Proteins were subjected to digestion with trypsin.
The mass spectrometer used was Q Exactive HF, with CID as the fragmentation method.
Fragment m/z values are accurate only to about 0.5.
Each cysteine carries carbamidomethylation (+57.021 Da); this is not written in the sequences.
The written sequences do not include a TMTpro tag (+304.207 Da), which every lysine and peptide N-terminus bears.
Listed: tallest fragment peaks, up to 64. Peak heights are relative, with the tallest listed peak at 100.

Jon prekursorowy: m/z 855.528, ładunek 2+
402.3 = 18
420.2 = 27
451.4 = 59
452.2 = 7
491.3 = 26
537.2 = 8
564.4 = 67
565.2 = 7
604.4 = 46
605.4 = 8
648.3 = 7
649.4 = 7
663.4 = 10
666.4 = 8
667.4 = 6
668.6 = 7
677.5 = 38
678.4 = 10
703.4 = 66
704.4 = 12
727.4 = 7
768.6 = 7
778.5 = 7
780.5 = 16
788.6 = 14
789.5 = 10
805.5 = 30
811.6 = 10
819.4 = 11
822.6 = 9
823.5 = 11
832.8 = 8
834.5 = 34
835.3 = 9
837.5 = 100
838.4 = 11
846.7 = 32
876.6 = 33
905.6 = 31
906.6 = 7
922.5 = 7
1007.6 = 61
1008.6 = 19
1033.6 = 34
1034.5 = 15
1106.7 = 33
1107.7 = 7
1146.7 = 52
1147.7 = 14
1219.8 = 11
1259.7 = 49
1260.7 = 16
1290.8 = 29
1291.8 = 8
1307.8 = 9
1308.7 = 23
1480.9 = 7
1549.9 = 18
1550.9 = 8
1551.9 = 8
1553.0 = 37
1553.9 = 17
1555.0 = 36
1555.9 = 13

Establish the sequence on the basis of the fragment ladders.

Precursor: m/z 855.528; charge: 2+; neutral mass: 1709.041 Da.

y fragments, read from the C-terminus, starting with one water and one proton (19.018):
y1 451.4: +432.4 = K(+304.21)
y2 564.4: +113.0 = L/I
y3 677.5: +113.1 = L/I
y4 805.5: +128.0 = Q
y5 876.6: +71.1 = A
y6 1007.6: +131.0 = M
y7 1106.7: +99.1 = V
y8 1219.8: +113.1 = L/I
y9 1290.8: +71.0 = A
Remainder from the last y ion to MH+: 419.2 = D with the terminal +304.21

b ions: N-terminus first, starting mass one proton (1.007):
b1 420.2: +419.2 = D with the terminal +304.21
b2 491.3: +71.1 = A
b3 604.4: +113.1 = L/I
b4 703.4: +99.0 = V
b5 834.5: +131.1 = M
b6 905.6: +71.1 = A
b7 1033.6: +128.0 = Q
b8 1146.7: +113.1 = L/I
b9 1259.7: +113.0 = L/I
From: last b ion; to: whole peptide (MH+ - H2O); difference: 432.3 = K(+304.21)

Assigned peptide DALVMAQILK, theoretical mass 1709.041 Da. Caveat: nothing in these steps tells L from I.

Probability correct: 0.99
Fragment ions: 420.2 [b1], 451.4 [y1], 452.2 [y1 M+1], 491.3 [b2], 564.4 [y2], 565.2 [y2 M+1], 604.4 [b3], 605.4 [b3 M+1], 677.5 [y3], 678.4 [y3 M+1], 703.4 [b4], 704.4 [b4 M+1], 788.6 [y4-NH3], 805.5 [y4], 834.5 [b5], 835.3 [b5 M+1], 846.7 [precursor-H2O^2], 876.6 [y5], 905.6 [b6], 906.6 [b6 M+1], 1007.6 [y6], 1008.6 [y6 M+1], 1033.6 [b7], 1034.5 [b7 M+1], 1106.7 [y7], 1107.7 [y7 M+1], 1146.7 [b8], 1147.7 [b8 M+1], 1219.8 [y8], 1259.7 [b9], 1260.7 [b9 M+1], 1290.8 [y9], 1291.8 [y9 M+1]